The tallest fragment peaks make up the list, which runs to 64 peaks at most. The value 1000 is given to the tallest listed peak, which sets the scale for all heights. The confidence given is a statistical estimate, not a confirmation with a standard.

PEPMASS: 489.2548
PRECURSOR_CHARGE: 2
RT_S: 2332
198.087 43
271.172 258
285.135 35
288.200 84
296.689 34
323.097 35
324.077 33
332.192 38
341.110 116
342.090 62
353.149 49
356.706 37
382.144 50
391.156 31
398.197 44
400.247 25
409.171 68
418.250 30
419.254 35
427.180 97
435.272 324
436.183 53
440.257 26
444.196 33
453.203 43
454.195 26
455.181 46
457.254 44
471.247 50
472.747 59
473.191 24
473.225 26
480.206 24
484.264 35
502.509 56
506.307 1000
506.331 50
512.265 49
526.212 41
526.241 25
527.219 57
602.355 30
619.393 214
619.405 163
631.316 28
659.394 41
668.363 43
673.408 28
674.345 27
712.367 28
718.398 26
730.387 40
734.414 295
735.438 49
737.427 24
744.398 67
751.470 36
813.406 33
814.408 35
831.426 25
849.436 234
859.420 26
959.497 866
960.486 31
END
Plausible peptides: {"QDDLAFLR": 0.99}
Modified residues: none | Elemental formula: C43H68N12O14 | Share of listed intensity explained: 49% | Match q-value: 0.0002 | Species: Caulobacter vibrioides | Neutral mass: 976.495 Da | Peptide ends: one end was not made by the enzyme | Stretches of unproven order: L7-R8
Fragment matches:
ion	m/z
y4	506.307
y3	435.272
y6	734.414
y2-NH3	271.172
y7	849.436
y5	619.393
b3-H2O	341.110
y2	288.200
b3-NH3	342.090
b4-NH3	455.181
b5-NH3	526.212
y5-NH3	602.355
y3-NH3	418.250
b4-H2O	454.195
y7-H2O	831.426

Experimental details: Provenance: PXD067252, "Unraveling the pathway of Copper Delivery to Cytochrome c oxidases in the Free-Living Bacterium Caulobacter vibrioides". Taxon: Caulobacter vibrioides NA1000. Recorded for this sample: strain: NA1000; material: whole cells. Proteolytic enzyme: trypsin. Acquisition was done on timsTOF Pro.